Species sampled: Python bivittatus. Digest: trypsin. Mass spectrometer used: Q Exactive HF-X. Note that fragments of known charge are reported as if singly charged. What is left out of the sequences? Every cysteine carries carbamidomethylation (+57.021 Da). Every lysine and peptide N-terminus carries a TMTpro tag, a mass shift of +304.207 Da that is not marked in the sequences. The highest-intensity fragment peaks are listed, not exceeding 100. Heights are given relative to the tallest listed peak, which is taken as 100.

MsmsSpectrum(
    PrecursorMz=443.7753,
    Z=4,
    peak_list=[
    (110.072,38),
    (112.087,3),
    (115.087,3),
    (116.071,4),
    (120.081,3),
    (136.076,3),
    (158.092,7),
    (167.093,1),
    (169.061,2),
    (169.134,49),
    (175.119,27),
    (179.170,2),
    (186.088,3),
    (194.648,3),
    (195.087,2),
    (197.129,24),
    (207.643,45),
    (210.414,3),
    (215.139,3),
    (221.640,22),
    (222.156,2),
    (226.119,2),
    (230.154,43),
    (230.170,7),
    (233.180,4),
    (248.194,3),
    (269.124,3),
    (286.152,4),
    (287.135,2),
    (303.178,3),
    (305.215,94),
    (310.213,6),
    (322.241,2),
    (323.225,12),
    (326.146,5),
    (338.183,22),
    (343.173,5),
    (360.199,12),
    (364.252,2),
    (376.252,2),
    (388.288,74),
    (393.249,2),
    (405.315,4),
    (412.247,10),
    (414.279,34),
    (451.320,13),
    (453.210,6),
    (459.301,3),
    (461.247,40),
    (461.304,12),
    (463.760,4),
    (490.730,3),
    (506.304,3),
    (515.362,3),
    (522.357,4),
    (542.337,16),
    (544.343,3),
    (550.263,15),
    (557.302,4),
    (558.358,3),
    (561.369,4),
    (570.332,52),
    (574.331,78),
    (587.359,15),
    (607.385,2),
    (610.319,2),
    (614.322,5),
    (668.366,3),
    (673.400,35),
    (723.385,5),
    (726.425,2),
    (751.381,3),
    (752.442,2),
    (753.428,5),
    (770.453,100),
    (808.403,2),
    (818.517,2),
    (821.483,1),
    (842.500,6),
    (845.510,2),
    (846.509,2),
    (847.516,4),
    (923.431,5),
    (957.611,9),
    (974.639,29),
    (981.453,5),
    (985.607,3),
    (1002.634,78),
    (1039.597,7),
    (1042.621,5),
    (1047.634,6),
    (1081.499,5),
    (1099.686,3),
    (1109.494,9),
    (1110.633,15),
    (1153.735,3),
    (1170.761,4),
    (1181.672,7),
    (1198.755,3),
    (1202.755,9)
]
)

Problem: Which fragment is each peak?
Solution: y1+ 175.12; y2+ 303.18; y3+ 360.20; y4+ 461.25; y5+ 574.33; y6+ 673.40; y7+ 770.45; y8+ 1202.76; b1++ 221.64; b2+ 570.33; b3+ 1002.63; b4+ 1099.69; b5+ 1198.76; y1-NH3+ 158.09; y2-NH3+ 286.15; y3-NH3+ 343.17; y5-NH3+ 557.30; y7-H2O+ 752.44; y7-NH3+ 753.43; b3-NH3+ 985.61; a1+ 414.28; a2+ 542.34; a3+ 974.64; a5+ 1170.76; internal PV-CO 169.13; internal GQ 186.09; internal PV 197.13; internal LT 215.14; internal TGQ-H2O 269.12; internal TGQ 287.14; internal PVL 310.21; internal QK 561.37; imm(H) 110.07; imm(R-NH3) 112.09; intact tag 305.22

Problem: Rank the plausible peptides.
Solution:
- HQKPVLTGQR | almost certain

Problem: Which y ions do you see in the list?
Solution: y1, y2, y3, y4, y5, y6, y7 and y8.

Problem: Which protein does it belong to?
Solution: eIF5-mimic protein 1 (BZW2, A0A9F2QY30), residues 4 to 13.